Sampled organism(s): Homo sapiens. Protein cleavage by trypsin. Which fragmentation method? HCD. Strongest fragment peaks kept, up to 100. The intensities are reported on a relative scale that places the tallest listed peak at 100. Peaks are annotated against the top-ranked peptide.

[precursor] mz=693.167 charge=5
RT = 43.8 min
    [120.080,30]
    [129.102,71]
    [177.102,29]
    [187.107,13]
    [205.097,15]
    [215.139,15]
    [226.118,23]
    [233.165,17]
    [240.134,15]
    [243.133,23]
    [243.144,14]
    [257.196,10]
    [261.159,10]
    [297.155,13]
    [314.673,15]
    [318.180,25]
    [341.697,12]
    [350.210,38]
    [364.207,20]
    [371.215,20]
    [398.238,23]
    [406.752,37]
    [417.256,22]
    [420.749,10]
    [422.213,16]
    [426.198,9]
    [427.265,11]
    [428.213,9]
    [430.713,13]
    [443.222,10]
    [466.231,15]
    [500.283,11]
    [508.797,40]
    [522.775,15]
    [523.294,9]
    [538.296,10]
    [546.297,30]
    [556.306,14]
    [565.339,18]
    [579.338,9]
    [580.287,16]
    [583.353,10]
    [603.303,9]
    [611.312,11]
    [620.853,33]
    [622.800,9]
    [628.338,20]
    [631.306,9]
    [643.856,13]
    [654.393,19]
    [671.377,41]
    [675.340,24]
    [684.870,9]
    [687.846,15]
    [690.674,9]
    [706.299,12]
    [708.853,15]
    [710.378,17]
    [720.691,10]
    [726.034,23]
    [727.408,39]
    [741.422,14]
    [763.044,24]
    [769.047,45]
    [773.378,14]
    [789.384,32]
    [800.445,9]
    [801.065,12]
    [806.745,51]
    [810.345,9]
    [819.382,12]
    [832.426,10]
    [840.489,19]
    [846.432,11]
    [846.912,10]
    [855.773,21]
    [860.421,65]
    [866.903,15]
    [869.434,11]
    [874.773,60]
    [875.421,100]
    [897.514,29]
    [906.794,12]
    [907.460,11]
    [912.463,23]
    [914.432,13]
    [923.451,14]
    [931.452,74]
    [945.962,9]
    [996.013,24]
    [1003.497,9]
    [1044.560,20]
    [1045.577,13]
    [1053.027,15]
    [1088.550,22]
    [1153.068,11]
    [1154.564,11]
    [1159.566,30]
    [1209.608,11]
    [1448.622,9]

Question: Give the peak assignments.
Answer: imm(F) 120.08 | b2++ 129.10 | int(GF-CO) 177.10 | int(GF) 205.10 | int(LE-CO) 215.14 | int(FL-CO) 233.17 | int(LE) 243.13 | b6+++ 243.14 | b2 257.20 | int(FL) 261.16 | b5++ 314.67 | int(LGF) 318.18 | b6++ 364.21 | y3 417.26 | b7++ 420.75 | int(ANKI) 427.27 | int(LEAN) 428.21 | y7++ 430.71 | int(EANK) 443.22 | y8++ 466.23 | y9++ 522.78 | y4 546.30 | b10++ 579.34 | y10++ 580.29 | b5-NH3 611.31 | b5 628.34 | b11++ 643.86 | y5 675.34 | y12++ 708.85 | b6-NH3 710.38 | y19+++ 726.03 | b6 727.41 | y20+++ 769.05 | y13++ 773.38 | y6 789.38 | b14++ 800.45 | b7 840.49 | y14++ 846.91 | y22+++ 855.77 | y7 860.42 | y15-NH3++ 866.90 | y23+++ 874.77 | y15++ 875.42 | b8 897.51 | y24+++ 912.46 | y8-NH3 914.43 | y16-NH3++ 923.45 | y8 931.45 | y17++ 996.01 | y18++ 1053.03 | y19++ 1088.55 | y20++ 1153.07 | y10 1159.57 | y21++ 1209.61

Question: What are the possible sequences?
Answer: KKQQDVLGFLEANKIGFEEKDIAANEENRK 99%

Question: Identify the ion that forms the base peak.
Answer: The peak at m/z 875.421 is y15++: the last 15 residues (GFEEKDIAANEENRK), charge 2+.

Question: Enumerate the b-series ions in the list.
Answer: b2, b5, b6, b7, b8, b10, b11 and b14.

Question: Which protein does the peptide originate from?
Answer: Adapter SH3BGRL (SH3BGRL, O75368), residues 18 to 47.

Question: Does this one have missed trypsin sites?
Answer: 5 missed, following K1, K2, K14, K20 and R29.